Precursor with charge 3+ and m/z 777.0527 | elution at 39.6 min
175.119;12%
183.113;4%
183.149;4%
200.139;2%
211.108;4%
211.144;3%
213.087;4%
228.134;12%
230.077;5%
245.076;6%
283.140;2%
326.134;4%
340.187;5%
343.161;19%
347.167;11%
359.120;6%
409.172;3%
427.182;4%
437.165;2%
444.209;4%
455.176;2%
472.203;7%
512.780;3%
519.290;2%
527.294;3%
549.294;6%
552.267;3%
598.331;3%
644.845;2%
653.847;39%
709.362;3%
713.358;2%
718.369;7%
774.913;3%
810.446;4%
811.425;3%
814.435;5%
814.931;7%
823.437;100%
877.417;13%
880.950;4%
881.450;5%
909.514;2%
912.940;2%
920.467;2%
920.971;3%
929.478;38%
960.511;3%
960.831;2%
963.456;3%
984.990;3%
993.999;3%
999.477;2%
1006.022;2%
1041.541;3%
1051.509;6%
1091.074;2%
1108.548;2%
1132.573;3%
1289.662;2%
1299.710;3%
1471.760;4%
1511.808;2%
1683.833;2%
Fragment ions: 175.119 [y1], 347.167 [y3], 512.780 [y9++], 653.847 [y12++], 718.369 [y13++], 774.913 [y14++], 823.437 [y15++], 880.950 [y16++], 929.478 [y17++], 993.999 [y18++], 1051.509 [y19++], 228.134 [b2], 343.161 [b3], 472.203 [b4], 1289.662 [y12-NH3], 644.845 [y12-H2O++], 709.362 [y13-H2O++], 814.435 [y15-H2O++], 814.931 [y15-NH3++], 920.467 [y17-H2O++], 920.971 [y17-NH3++], 984.990 [y18-H2O++], 211.108 [b2-NH3], 326.134 [b3-NH3], 455.176 [b4-NH3], 200.139 [a2], 444.209 [a4], 183.149 [int. PI-CO], 211.144 [int. PI], 213.087 [int. PD], 230.077 [int. ND], 245.076 [int. DE], 283.140 [int. PGQ], 340.187 [int. PIE], 359.120 [int. NDE], 552.267 [int. PDPIE], 881.450 [y16++ isotope]
Leading candidate: LNDEPDPIEPGQPVPLRDGDR [secure]
Matched intensity: 80%
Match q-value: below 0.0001
Protein: FHA domain-containing protein (FRAAL6520, Q0RBP1)
Residues: 480-500
Protein's organism: Frankia alni
Residues whose order the peaks leave open: L1-N2, P10-Q12, P13-D18, G19-D20

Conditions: The specimen is from Frankia alni ACN14a. Sample conditions: strain: ACN14a. Proteins were digested with trypsin. The instrument was Q Exactive.